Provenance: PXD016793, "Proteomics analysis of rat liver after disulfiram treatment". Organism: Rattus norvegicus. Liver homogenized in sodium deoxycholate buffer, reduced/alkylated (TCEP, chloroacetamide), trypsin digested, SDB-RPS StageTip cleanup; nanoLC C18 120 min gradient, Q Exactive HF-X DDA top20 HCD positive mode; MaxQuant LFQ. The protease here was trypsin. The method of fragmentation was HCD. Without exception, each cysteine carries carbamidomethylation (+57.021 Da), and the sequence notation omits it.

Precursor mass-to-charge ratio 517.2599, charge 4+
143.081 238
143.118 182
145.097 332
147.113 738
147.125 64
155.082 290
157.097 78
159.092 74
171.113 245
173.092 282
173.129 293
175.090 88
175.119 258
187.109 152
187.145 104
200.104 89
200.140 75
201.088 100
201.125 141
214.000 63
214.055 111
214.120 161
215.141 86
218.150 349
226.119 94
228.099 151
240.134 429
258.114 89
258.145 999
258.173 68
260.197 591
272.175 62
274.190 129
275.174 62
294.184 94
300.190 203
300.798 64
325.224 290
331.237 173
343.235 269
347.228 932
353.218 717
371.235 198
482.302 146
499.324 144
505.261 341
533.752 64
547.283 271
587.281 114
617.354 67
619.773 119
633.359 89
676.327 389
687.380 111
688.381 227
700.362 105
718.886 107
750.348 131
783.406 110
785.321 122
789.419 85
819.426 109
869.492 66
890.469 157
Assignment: ATAGAEETLTHDHVKPSSSK - 90%
Matched intensity: 18%
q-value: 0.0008
Source protein: Dual E2 ubiquitin-conjugating enzyme/E3 ubiquitin-protein ligase BIRC6 (Birc6, A0A0G2JZ53)
Position in protein: 4922-4941
Species: Rattus norvegicus
Precursor neutral mass: 2065.010 Da
Residues the ladder does not order: A1-T2, A3-E6, T8-D12, H13-V14, P16-S19
Fragment matches: 147.113 (y1); 505.261 (y5); 145.097 (a2); 155.082 (b2-H2O); 173.092 (b2); 783.406 (y14^2); 718.886 (y13^2); 226.119 (b3-H2O); 633.359 (y6); 869.492 (y8)